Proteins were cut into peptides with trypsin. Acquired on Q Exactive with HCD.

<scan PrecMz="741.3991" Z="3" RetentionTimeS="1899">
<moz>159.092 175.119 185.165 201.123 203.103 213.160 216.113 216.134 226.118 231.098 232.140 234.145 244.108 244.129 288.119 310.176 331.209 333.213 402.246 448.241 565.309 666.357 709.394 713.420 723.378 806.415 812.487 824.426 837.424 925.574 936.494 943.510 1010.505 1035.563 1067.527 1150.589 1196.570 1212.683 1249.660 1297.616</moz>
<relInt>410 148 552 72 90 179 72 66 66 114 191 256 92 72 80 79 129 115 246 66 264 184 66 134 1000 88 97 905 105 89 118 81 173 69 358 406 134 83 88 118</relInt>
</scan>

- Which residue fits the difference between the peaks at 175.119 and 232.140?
  Delta = 57.021; match: glycine (G) (residue mass 57.021).

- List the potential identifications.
  IVKDKDLLTEGWTGTYAVGR [0.99]

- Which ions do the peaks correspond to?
  723.378 y7, 824.426 y8, 185.165 a2, 159.092 imm. W, 1067.527 y10, 565.309 y5, 402.246 y4, 232.140 y2, 666.357 y6, 213.160 b2, 1010.505 y9, 175.119 y1, 1196.570 y11, 331.209 y3, 1297.616 y12, 231.098 int TE, 812.487 b7, 244.108 int GW, 203.103 int TE-CO, 925.574 b8, 806.415 y8-H2O, 1212.683 b11, 288.119 int TEG, 244.129 int KD, 216.113 int GW-CO, 216.134 int KD-CO
Likely co-fragmented peptide: TFFRDVAVVDVSK/2 at m/z 741.90, with 234.145 y2, 333.213 y3, 448.241 y4, 837.424 b7, 936.494 b8, 1035.563 b9, 1150.589 b10, 1249.660 b11